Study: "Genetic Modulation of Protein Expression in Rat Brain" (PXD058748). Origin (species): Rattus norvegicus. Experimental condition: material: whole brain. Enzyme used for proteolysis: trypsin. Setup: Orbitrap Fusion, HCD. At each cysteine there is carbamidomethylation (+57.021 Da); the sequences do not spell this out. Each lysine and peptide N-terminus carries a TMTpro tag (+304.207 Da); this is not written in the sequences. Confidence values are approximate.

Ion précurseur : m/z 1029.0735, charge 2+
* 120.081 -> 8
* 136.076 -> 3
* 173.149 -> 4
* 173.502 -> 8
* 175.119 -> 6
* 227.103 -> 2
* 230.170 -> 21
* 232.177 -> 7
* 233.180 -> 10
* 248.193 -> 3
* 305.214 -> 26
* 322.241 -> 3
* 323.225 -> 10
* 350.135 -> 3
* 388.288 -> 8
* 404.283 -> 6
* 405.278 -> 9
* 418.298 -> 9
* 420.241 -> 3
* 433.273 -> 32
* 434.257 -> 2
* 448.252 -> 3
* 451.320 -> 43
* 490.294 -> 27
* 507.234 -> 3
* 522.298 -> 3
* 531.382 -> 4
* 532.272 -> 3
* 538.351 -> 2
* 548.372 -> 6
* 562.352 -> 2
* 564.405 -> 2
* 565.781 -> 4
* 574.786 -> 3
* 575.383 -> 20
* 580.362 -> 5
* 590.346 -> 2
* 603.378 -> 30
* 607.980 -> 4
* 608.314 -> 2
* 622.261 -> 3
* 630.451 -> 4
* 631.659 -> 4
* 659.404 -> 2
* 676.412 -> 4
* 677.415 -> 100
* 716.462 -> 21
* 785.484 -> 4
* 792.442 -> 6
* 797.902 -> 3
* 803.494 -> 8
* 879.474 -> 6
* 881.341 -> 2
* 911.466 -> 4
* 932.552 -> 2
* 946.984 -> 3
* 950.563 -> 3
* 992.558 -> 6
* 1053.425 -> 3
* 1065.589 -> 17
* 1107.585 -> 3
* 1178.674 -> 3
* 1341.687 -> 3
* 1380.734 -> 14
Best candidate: QGILSFDLSDPEK (prob. 99%)
Modified residues: only the fixed ones; Error: -0.6 ppm; Bonds covered: 12 of 12; Protein's organism: Rattus norvegicus; Neutral mass: 2056.132 Da
Fragment matches:
mz,ion
451.320,y1
580.362,y2
677.415,y3
792.442,y4
879.474,y5
992.558,y6
1107.585,y7
1341.687,y9
433.273,b1
490.294,b2
603.378,b3
716.462,b4
803.494,b5
950.563,b6
1065.589,b7
1178.674,b8
1380.734,b10
562.352,y2-H2O
659.404,y3-H2O
785.484,b5-H2O
932.552,b6-H2O
405.278,a1
575.383,a3
227.103,int PE
350.135,int SFD
120.081,imm F
305.214,tag ion